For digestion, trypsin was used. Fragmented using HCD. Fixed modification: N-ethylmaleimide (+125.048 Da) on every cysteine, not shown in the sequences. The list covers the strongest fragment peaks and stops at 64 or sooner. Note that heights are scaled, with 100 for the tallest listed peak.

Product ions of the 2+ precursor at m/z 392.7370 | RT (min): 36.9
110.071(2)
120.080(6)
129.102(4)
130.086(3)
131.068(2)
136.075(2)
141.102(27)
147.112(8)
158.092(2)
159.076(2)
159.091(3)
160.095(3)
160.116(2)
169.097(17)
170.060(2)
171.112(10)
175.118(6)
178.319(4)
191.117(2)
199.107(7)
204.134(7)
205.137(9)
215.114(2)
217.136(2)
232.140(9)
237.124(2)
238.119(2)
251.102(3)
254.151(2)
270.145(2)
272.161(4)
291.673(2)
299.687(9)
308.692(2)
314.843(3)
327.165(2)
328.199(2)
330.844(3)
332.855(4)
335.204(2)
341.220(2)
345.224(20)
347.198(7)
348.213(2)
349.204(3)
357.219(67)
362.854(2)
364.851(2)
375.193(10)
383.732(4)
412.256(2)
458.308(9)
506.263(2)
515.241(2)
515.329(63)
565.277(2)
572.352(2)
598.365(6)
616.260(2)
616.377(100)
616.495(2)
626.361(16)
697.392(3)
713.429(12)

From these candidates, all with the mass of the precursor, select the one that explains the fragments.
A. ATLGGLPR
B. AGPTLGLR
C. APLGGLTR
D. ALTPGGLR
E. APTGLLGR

Chosen: E (APTGLLGR).

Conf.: 99%
Fragment assignments: a(2) (141.102); y(1)-NH3 (158.092); internal TG (159.076); b(2) (169.097); internal GL (171.112); y(1) (175.118); internal PT (199.107); y(2)-NH3 (215.114); y(2) (232.140); internal TGL-H2O (254.151); b(3) (270.145); internal TGL (272.161); y(6)-H2O++ (299.687); y(6)++ (308.692); b(4) (327.165); y(3)-NH3 (328.199); internal GLLG (341.220); y(3) (345.224); y(7)-H2O++ (348.213); y(7)++ (357.219); parent-H2O++ (383.732); y(4) (458.308); y(5) (515.329); y(6)-H2O (598.365); y(6) (616.377); y(7) (713.429)